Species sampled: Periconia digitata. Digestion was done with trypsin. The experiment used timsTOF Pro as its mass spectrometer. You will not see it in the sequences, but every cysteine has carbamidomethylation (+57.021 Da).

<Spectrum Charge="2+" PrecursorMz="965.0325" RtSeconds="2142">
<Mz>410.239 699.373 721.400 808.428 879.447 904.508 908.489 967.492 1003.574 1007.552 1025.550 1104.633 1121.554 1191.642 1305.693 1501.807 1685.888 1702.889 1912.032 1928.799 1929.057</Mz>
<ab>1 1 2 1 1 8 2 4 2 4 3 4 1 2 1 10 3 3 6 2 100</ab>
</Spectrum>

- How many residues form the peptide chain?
  Peptide length = 18 residues.

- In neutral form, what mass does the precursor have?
  Neutral mass: 1928.050 Da; formula: (m/z − 1.00728) × 2.

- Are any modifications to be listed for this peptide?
  No, none to report.

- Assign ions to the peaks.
  y8 (904.51); y9 (1003.57); y10 (1104.63); y11 (1191.64); y12 (1305.69); y14 (1501.81); y15++ (808.43); y16 (1702.89); y17++ (908.49); b10 (1025.55); y16-NH3 (1685.89); b4-H2O (410.24); b10-H2O (1007.55); p (1929.06)

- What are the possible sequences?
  {"IISNPVNSTVPITAEVFK": 0.99}